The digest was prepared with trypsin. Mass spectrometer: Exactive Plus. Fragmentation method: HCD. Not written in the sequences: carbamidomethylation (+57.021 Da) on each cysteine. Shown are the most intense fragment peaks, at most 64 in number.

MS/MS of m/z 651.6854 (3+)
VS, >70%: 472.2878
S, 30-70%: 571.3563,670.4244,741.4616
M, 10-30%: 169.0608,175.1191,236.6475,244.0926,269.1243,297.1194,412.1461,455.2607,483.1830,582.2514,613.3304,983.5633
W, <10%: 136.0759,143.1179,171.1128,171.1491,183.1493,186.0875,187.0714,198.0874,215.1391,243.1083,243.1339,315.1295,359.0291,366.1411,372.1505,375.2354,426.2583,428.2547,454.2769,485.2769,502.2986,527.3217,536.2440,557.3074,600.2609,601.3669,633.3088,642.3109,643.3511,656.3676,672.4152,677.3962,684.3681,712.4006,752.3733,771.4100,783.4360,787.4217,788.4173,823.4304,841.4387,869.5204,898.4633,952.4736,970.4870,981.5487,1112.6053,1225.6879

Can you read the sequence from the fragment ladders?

The uncharged mass of the precursor at m/z 651.6854 (3+) is 1952.034 Da.

y series, C-terminal residue first, counted from water plus a proton (19.018):
y1 175.1191: +156.1013 = R
y3 375.2354: +200.1163 = a gap that fits L/I + S, or T + V (order open)
y4 472.2878: +97.0524 = P
y5 571.3563: +99.0685 = V
y6 670.4244: +99.0681 = V
y7 741.4616: +71.0372 = A
y8 869.5204: +128.0588 = Q
y(n) 983.5633: +114.0429 = maybe N, or G + G
y(n) 1112.6053: +129.0420 = E
y(n) 1225.6879: +113.0826 = L/I
Difference between MH+ and the last y ion: 727.35 = a gap, left open

b ions, from the N-terminus, starting at a proton (1.007):
b(n) 187.0714: +186.0641 = a gap that fits W, or A + D, or E + G (order open)
b(n) 244.0926: +57.0212 = G
b(n) 315.1295: +71.0369 = A
b(n) 600.2609: +285.1314 = a gap that fits E + R, or V + W (order open)
b(n) 841.4387: +241.1778 = a gap that fits K + L/I (order open)
b(n) 970.4870: +129.0483 = E

Between the cleavages of b 600.2609 and y 1225.6879, by the precursor mass: 128.10 = K

Sequence with mass gaps: {186.0641}GA{285.1314}KLE{114.0429}QAVVP{200.1163}R. Mass does not tell L from I, so L stands for either.

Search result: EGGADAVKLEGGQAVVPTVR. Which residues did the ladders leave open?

EG weighs 186.064, for the gap of 186.0641.
DAV weighs 285.132, for the gap of 285.1314.
GG weighs 114.043, for the gap of 114.0429.
TV weighs 200.116, for the gap of 200.1163.
Whole peptide: calculated 1952.033 Da, measured 1952.034.

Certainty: 99%
Peak labels:
| m/z | ion |
|---|---|
| 472.29 | y4 |
| 571.36 | y5 |
| 670.42 | y6 |
| 741.46 | y7 |
| 412.15 | b5-H2O |
| 483.18 | b6-H2O |
| 175.12 | y1 |
| 236.65 | y4++ |
| 582.25 | b7-H2O |
| 983.56 | y10 |
| 169.06 | b2-H2O |
| 455.26 | y4-NH3 |
| 244.09 | b3 |
| 297.12 | b4-H2O |
| 952.47 | b10-H2O |
| 1112.61 | y11 |
| 1225.69 | y12 |
| 677.40 | y13++ |
| 633.31 | b14-H2O++ |
| 823.43 | b9-H2O |
| 243.11 | int(GGQ) |
| 215.14 | int(LE-CO) |
| 187.07 | b2 |
| 171.11 | int(AV) |
| 315.13 | b4 |
| 186.09 | int(GQ) |
| 642.31 | b14++ |
| 600.26 | b7 |
| 143.12 | int(AV-CO) |
| 426.26 | y8-H2O++ |
| 375.24 | y3 |
| 243.13 | int(LE) |
| 454.28 | y4-H2O |
| 841.44 | b9 |
| 970.49 | b10 |
| 869.52 | y8 |
| 372.15 | int(EGGQ) |